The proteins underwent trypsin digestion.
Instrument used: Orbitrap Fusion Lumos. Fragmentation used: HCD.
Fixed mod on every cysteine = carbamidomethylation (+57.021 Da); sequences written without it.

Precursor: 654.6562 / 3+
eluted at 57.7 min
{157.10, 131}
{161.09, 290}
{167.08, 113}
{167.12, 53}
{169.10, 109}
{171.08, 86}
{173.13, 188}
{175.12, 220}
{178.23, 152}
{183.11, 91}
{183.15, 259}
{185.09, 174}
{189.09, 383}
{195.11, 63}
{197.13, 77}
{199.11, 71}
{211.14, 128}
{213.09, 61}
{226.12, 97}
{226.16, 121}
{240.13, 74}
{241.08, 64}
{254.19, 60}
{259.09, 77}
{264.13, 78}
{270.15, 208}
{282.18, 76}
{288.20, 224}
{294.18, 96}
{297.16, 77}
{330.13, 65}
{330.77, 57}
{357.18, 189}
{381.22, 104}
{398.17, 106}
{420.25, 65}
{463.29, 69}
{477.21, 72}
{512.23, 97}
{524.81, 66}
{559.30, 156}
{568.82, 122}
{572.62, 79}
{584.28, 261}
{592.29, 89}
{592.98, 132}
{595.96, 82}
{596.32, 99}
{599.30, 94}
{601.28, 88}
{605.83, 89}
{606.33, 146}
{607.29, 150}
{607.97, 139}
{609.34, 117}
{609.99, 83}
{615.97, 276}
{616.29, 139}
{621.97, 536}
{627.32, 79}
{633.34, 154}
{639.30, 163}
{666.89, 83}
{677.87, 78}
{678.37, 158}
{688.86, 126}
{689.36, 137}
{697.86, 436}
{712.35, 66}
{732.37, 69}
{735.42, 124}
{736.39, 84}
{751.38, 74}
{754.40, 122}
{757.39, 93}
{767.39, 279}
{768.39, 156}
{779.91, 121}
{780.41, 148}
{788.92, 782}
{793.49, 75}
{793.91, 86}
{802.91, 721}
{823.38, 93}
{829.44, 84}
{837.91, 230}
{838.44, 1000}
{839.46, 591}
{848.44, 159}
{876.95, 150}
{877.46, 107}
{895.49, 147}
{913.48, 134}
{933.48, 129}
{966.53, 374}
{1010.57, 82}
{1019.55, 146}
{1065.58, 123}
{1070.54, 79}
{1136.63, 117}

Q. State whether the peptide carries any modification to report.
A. Yes. To report: phosphorylation on S4.

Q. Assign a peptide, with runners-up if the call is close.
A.
  STVS[Phospho]IEEAVAKKEESFK - confident

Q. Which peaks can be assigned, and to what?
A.
161.09,a2
171.08,b2-H2O
189.09,b2
270.15,b3-H2O
294.18,y2
330.13,internal-EEA
357.18,b4-H3PO4
381.22,y3
568.82,y10(2+)
599.30,b6-H3PO4
633.34,y11(2+)
639.30,y5
677.87,b13-H3PO4(2+)
688.86,y12-H2O(2+)
689.36,y12-NH3(2+)
697.86,y12(2+)
754.40,y13(2+)
767.39,y6
788.92,y14-H3PO4(2+)
837.91,y14(2+)
838.44,y15-H3PO4(2+)
877.46,y7-H2O
895.49,y7
966.53,y8
1065.58,y9
1136.63,y10

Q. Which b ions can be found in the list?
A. b2.

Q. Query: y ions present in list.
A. y2, y3, y5, y6, y7, y8, y9, y10, y11, y12, y13 and y14.

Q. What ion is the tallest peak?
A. What appears at m/z 838.44 is y15-H3PO4(2+), namely the last 15 residues (VSIEEAVAKKEESFK), charge 2+ after loss of phosphoric acid.